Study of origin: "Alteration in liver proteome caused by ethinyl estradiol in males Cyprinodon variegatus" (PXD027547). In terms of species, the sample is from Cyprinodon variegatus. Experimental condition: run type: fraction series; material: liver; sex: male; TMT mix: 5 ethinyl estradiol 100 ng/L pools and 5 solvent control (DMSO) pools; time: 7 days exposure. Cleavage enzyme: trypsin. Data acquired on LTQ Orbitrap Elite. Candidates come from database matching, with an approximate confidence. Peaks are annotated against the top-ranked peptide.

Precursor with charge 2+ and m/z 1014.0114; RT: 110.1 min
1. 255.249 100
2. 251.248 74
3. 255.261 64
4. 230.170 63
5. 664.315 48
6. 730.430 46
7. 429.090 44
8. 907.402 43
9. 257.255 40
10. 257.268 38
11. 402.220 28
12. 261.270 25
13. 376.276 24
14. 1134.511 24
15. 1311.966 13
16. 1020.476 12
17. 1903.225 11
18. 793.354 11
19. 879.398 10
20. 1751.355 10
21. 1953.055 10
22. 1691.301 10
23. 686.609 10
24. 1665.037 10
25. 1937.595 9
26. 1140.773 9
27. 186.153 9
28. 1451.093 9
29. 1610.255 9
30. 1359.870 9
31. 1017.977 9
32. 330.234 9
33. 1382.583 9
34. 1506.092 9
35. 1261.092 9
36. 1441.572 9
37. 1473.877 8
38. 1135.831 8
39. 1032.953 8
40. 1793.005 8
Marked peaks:
m/z 376.28: y1
m/z 730.43: y4
m/z 402.22: b2
m/z 664.32: b4
m/z 793.35: b5
m/z 907.40: b6
m/z 1020.48: b7
m/z 230.17: cleaved tag
First choice: (tmt)-GDFDENLNYPEQK(tmt), 99%
Mods: a TMT 6/10/11-plex tag on the N-terminus and a TMT 6/10/11-plex tag on K13; Monoisotopic mass: 2026.0049 Da; Mass error: +1.6 ppm; Explained intensity: 30%; Backbone bonds with an ion: 7 of 12; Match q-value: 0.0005; Measured neutral mass: 2026.008 Da; Order not fixed by the main ion series: G1-D2, F3-D4, N8-Y9, P10-Q12